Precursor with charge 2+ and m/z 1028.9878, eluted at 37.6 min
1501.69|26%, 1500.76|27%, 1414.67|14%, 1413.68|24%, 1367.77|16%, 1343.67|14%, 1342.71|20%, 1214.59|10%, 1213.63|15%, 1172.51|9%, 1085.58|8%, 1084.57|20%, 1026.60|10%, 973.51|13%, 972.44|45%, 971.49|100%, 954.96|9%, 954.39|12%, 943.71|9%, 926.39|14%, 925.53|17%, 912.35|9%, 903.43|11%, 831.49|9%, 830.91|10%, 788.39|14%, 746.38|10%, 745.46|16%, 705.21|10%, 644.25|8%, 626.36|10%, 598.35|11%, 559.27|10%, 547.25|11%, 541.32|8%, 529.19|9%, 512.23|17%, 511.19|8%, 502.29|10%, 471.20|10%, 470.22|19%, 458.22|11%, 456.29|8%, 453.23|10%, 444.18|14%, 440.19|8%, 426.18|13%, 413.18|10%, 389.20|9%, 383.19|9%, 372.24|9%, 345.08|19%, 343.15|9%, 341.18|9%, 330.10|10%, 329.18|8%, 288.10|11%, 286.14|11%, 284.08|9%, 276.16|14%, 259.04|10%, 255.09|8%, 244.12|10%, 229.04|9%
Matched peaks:
m/z 244.12: a3
m/z 288.10: y2
m/z 329.18: b4
m/z 426.18: b5-H2O
m/z 444.18: b5
m/z 502.29: y4
m/z 529.19: a6
m/z 626.36: b7-H2O
m/z 644.25: b7
m/z 745.46: y6
m/z 971.49: y8
m/z 972.44: y8 isotope
m/z 1084.57: y9
m/z 1085.58: y9 isotope
m/z 1213.63: y10
m/z 1214.59: y10 isotope
m/z 1342.71: y11
m/z 1343.67: y11 isotope
m/z 1413.68: y12
m/z 1414.67: y12 isotope
m/z 1500.76: y13
m/z 1501.69: y13 isotope
Best candidate: VGDGDLSAEEIPENEVS[+27.9949]LR
Assignment confidence: 85%
Could also be: other - 15%
Elemental formula: C85H137N23O36
Protein: Ribosomal RNA processing protein 1 homolog B (RRP1B, Q14684)
Measured neutral mass: 2055.961 Da

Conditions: This sample is of Homo sapiens origin. Conditions of this sample: strain: HEK293A; material: cells; genotype: co-transfected NTD-RRP1B and CTD-PP1g split TurboID; treatment: biotin labeling; time: 4 h biotin labeling; extract: streptavidin affinity purification, on-bead digestion. Protease for the digest: trypsin. The peptide ions were fragmented by HCD; the mass spectrometer was LTQ Orbitrap. Expect fragment mass errors of up to 0.5 m/z.